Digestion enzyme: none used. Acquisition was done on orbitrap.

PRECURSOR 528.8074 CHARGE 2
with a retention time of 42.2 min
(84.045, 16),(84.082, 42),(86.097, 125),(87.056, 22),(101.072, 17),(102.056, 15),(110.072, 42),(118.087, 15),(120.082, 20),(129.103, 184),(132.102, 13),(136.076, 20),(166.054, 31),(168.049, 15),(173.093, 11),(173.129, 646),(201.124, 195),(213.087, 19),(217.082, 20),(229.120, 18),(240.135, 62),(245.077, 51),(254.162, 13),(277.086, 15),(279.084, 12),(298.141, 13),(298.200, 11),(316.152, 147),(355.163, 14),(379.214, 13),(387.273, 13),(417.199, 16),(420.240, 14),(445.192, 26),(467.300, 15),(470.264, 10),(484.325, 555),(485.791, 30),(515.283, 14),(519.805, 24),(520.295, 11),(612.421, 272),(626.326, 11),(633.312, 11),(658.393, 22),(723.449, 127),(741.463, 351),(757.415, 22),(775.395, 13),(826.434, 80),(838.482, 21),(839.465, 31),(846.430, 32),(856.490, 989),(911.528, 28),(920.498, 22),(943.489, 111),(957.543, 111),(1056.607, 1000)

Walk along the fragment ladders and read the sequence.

Charge 2+ and m/z 528.8074 put the neutral mass of the precursor at 1055.600 Da.

y ladder from the C-terminus, baseline water + proton = 19.018:
y1 118.087: +99.069 = V
y3 387.273: +269.186 = tentatively L/I + R, order unknown
y4 484.325: +97.052 = P
y5 612.421: +128.096 = K
y6 741.463: +129.042 = E
y7 856.490: +115.027 = D
From the end of the y ladder to the whole peptide (MH+): 200.12 = tentatively L/I + S, or T + V, order unknown

From a start of one proton (1.007), the b ions read from the N-terminal end:
b2 201.124: +200.117 = tentatively L/I + S, or T + V, order unknown
b3 316.152: +115.028 = D
b4 445.192: +129.040 = E
b ion 826.434: +381.242 = an unresolved gap
Subtracting water and the last b ion from MH+: 212.16 = tentatively L/I + V, order unknown

Between the cleavages of b 826.434 and y 387.273, by the precursor mass: 156.09 = R
Between the cleavages of b 826.434 and y 118.087, by the precursor mass: 113.09 = L/I

Result: [200.117 Da]DEKPRLV, incomplete where a mass is shown. Any L could be I.

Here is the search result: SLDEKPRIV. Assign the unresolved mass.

- SL: calculated 200.116, observed 200.117
Calculated mass 1055.598 Da; observed 1055.600 Da.

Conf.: secure
What each peak is: y1 at 118.087, y3 at 387.273, y4 at 484.325, y5 at 612.421, y6 at 741.463, y7 at 856.490, b2 at 201.124, b3 at 316.152, b4 at 445.192, b7 at 826.434, b8 2+ at 470.264, y4-NH3 at 467.300, y5-NH3 2+ at 298.200, y6-H2O at 723.449, y7-H2O at 838.482, y7-NH3 at 839.465, y7-NH3 2+ at 420.240, b3-H2O at 298.141, a2 at 173.129, a4 at 417.199, p-H2O 2+ at 519.805, p-NH3 2+ at 520.295, p at 1056.607, internal-DE-CO at 217.082, internal-LD at 229.120, internal-DE at 245.077, internal-PR at 254.162, Imm-E-H2O at 84.045, Imm-K-NH3 at 84.082, Imm-L/I at 86.097, Imm-E at 102.056